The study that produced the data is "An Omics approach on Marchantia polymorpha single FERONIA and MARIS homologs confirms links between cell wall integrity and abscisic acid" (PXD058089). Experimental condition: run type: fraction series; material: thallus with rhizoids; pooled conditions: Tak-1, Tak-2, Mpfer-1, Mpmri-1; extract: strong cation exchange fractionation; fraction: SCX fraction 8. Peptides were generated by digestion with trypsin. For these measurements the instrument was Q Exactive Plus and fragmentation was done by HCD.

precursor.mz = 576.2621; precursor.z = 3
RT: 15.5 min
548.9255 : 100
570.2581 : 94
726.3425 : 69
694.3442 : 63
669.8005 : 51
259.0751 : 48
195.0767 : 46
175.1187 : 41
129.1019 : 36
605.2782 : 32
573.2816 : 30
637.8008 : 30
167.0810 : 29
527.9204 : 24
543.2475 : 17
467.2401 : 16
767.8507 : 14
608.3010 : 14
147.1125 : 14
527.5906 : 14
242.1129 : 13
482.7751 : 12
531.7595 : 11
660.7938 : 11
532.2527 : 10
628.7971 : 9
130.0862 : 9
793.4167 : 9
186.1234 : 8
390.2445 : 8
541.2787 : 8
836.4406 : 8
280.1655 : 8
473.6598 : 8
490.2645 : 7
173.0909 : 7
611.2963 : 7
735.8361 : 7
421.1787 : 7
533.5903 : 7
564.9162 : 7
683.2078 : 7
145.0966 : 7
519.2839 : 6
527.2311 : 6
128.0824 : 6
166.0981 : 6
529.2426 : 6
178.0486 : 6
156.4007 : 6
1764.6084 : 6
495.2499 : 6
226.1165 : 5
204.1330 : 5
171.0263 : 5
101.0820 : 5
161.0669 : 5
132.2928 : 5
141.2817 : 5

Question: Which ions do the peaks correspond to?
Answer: y1 (175.1187), b2-NH3 (259.0751), y3 (390.2445), y7++ (467.2401), y4 (519.2839), y8++ (531.7595), prec-H2O+++ (570.2581), y9-CH4SO++ (573.2816), y9++ (605.2782), y10-CH4SO++ (637.8008), y10-H2O++ (660.7938), y10++ (669.8005), y11-CH4SO++ (694.3442), y11++ (726.3425)

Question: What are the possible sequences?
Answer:
* QM[+15.9949]LEM[+15.9949]EREEESKR | very strong, 99%

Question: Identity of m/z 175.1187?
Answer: m/z 175.1187 is identified as y1, representing the last residue (R), charge 1+.

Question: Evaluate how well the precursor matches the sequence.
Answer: The calculated m/z comes out at 576.2627, for an error of -1.0 ppm.